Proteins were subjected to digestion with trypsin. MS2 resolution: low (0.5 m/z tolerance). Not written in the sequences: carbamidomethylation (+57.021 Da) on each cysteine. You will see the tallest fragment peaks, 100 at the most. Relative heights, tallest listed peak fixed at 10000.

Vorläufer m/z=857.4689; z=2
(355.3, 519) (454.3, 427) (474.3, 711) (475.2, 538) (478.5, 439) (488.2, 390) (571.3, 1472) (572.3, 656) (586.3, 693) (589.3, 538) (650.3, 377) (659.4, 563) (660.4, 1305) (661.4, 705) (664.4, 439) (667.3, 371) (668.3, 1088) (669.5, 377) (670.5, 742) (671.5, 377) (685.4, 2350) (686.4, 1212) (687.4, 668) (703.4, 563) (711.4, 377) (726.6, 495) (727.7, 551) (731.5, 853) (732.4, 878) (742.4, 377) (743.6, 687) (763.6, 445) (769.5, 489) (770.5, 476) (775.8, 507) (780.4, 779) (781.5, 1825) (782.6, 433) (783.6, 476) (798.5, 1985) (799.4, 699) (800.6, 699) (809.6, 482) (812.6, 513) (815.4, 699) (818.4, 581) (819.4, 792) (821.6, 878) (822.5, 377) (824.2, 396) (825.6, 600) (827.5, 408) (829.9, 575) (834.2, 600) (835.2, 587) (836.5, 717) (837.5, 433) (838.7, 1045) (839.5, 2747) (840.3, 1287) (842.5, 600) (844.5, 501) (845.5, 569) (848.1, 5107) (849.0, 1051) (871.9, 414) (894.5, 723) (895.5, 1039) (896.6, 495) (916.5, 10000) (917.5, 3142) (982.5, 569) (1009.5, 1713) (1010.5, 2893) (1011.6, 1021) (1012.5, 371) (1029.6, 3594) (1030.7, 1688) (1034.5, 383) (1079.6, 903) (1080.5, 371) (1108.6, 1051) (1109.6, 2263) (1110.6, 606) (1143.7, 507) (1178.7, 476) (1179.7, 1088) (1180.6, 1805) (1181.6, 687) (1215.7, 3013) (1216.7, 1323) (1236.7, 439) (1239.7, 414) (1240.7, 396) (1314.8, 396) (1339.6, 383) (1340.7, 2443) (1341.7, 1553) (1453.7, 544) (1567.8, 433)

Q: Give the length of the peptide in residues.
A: It contains 16 residues.

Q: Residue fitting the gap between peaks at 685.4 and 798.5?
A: Delta = 113.1; match: leucine or isoleucine (L/I) (residue mass 113.1).

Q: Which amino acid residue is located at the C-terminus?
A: Lysine (K).

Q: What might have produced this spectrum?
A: INGDVWLGPNAVLAFK (prob. 0.99)

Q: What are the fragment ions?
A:
mz,ion
667.3,b6-H2O
668.3,b6-NH3
669.5,b6-NH3 13C
685.4,b6
686.4,b6 13C
780.4,b7-H2O
781.5,b7-NH3
782.6,b7-NH3 13C
798.5,b7
799.4,b7 13C
827.5,a8
842.5,y8-NH3
848.1,precursor-H2O++
916.5,y9
917.5,y9 13C
1029.6,y10
1030.7,y10 13C
1109.6,a11
1215.7,y11
1216.7,y11 13C
1236.7,b12
1314.8,y12
1567.8,b15